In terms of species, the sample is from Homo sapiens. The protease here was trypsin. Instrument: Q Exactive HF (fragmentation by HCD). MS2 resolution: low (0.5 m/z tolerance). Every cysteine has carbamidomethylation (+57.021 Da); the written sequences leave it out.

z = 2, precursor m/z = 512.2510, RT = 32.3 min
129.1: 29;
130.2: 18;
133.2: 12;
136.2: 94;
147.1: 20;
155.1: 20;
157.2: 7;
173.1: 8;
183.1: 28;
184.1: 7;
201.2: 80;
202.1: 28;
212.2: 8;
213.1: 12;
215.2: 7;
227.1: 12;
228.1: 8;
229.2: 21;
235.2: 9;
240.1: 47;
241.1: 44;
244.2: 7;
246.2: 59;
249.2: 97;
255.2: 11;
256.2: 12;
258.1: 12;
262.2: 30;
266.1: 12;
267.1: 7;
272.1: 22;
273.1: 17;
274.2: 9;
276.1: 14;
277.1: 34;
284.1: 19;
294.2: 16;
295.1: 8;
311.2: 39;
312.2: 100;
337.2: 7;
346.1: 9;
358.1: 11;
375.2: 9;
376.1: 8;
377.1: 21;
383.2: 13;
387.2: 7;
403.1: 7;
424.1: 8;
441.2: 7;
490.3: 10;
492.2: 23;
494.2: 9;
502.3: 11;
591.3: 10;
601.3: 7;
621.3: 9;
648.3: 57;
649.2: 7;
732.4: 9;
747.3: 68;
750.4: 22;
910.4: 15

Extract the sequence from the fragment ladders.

With a charge of 2+, the precursor at m/z 512.2510 amounts to 1022.487 Da as a neutral molecule.

y ions: C-terminus first, starting mass water plus a proton (19.018):
y1 147.1: +128.1 = K/Q
y2 262.2: +115.1 = D
y3 377.1: +114.9 = D
y4 492.2: +115.1 = D
y5 591.3: +99.1 = V
y6 648.3: +57.0 = G
y7 747.3: +99.0 = V
y8 910.4: +163.1 = Y
Intact peptide (MH+) less the final y ion: 113.1 = L/I

The spectrum is assigned to LYVGVDDDK, calculated mass 1022.492 Da. The ladders do not distinguish L from I or K from Q.

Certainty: high
Fragment matches:
- 147.1: y1
- 262.2: y2
- 377.1: y3
- 492.2: y4
- 591.3: y5
- 648.3: y6
- 747.3: y7
- 910.4: y8
- 277.1: b2
- 129.1: y1-H2O
- 244.2: y2-H2O
- 358.1: b3-H2O
- 249.2: a2
- 136.2: imm. Y
- 649.2: y6 M+1